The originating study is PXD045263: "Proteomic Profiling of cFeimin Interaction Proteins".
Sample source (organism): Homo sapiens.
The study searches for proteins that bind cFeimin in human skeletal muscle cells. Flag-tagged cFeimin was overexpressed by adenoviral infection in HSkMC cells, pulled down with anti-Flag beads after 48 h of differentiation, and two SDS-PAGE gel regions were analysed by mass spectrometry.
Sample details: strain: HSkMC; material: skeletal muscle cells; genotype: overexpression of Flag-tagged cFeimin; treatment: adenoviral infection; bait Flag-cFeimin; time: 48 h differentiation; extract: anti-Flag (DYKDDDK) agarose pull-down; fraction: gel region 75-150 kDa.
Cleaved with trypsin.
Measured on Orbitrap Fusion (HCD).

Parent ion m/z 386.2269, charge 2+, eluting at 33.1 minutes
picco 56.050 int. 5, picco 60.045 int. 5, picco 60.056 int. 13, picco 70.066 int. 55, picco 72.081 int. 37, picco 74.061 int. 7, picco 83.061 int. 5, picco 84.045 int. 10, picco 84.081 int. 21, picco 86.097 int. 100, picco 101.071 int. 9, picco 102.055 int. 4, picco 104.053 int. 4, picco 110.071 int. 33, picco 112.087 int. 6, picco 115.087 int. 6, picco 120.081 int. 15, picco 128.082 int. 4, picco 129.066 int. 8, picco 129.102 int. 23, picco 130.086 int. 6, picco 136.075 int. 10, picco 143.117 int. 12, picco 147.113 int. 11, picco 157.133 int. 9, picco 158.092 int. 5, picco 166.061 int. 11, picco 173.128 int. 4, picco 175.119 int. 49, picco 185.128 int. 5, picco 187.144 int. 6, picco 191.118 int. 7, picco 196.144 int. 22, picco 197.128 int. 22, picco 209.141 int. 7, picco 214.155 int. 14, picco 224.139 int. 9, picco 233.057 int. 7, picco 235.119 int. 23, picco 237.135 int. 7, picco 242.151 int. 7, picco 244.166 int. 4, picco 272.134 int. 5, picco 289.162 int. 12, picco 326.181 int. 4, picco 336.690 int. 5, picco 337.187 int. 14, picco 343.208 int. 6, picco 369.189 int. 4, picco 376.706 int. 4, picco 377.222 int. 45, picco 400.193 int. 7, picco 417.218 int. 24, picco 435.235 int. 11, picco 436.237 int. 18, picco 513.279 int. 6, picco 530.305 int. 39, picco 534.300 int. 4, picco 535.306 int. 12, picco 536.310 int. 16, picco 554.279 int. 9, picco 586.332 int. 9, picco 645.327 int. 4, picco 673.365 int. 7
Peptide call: LAGLNQR
Estimated confidence: good
Alternatives: none found
Mods: none | Chemical formula: C32H58N12O10 | Monoisotopic mass: 770.4399 Da | Cleavages seen: 4 of 6 | From protein: Utrophin (UTRN, P46939) | Location: 2058-2064 | Protein's organism: Homo sapiens | Precursor neutral mass: 770.439 Da
Peak assignments:
picco 56.050 int. 5 ?, picco 60.045 int. 5 ?, picco 60.056 int. 13 ?, picco 70.066 int. 55 ?, picco 72.081 int. 37 ?, picco 74.061 int. 7 ?, picco 83.061 int. 5 ?, picco 84.045 int. 10 Imm-Q-NH3, picco 84.081 int. 21 ?, picco 86.097 int. 100 Imm-L/I, picco 101.071 int. 9 Imm-Q, picco 102.055 int. 4 ?, picco 104.053 int. 4 ?, picco 110.071 int. 33 ?, picco 112.087 int. 6 Imm-R-NH3, picco 115.087 int. 6 ?, picco 120.081 int. 15 ?, picco 128.082 int. 4 ?, picco 129.066 int. 8 ?, picco 129.102 int. 23 ?, picco 130.086 int. 6 ?, picco 136.075 int. 10 ?, picco 143.117 int. 12 ?, picco 147.113 int. 11 ?, picco 157.133 int. 9 a2, picco 158.092 int. 5 y1-NH3, picco 166.061 int. 11 ?, picco 173.128 int. 4 ?, picco 175.119 int. 49 y1, picco 185.128 int. 5 b2, picco 187.144 int. 6 ?, picco 191.118 int. 7 ?, picco 196.144 int. 22 ?, picco 197.128 int. 22 ?, picco 209.141 int. 7 ?, picco 214.155 int. 14 a3, picco 224.139 int. 9 b3-H2O, picco 233.057 int. 7 ?, picco 235.119 int. 23 ?, picco 237.135 int. 7 ?, picco 242.151 int. 7 b3, picco 244.166 int. 4 ?, picco 272.134 int. 5 ?, picco 289.162 int. 12 ?, picco 326.181 int. 4 ?, picco 336.690 int. 5 ?, picco 337.187 int. 14 ?, picco 343.208 int. 6 ?, picco 369.189 int. 4 ?, picco 376.706 int. 4 ?, picco 377.222 int. 45 prec-H2O^2, picco 400.193 int. 7 y3-NH3, picco 417.218 int. 24 y3, picco 435.235 int. 11 ?, picco 436.237 int. 18 ?, picco 513.279 int. 6 y4-NH3, picco 530.305 int. 39 y4, picco 534.300 int. 4 ?, picco 535.306 int. 12 ?, picco 536.310 int. 16 ?, picco 554.279 int. 9 ?, picco 586.332 int. 9 ?, picco 645.327 int. 4 ?, picco 673.365 int. 7 ?